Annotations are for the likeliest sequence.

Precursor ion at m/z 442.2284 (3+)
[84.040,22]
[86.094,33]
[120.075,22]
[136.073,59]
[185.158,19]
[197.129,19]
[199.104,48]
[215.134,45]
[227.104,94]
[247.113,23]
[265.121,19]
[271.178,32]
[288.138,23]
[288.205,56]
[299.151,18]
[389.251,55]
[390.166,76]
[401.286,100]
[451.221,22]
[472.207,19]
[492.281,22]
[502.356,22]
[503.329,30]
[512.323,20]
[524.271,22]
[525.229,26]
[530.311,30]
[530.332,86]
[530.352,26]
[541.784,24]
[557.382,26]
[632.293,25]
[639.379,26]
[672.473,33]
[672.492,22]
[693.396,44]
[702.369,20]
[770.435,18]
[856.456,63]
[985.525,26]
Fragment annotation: 288.205 is y2 +IR | 401.286 is y3 +L | 530.332 is y4 +E | 693.396 is y5 +Y | 856.456 is y6 +Y | 541.784 is y8^2 +PE | 632.293 is b5 | 271.178 is y2-17 | 512.323 is y4-18 | 451.221 is b4-18 | 390.166 is int. PEY | 86.094 is immonium L/I | 136.073 is immonium Y
Proposed sequence: ELPEYYELIR - 0.99
Modifications: none
Error: -5.8 ppm
Bonds covered: 6 of 9
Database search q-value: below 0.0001

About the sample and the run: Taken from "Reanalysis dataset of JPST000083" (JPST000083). Organism of origin: Homo sapiens. Experimental condition: strain: 414C2 induced pluripotent stem cell line; material: cells. Proteolysis was carried out with trypsin. Instrument = TripleTOF 5600.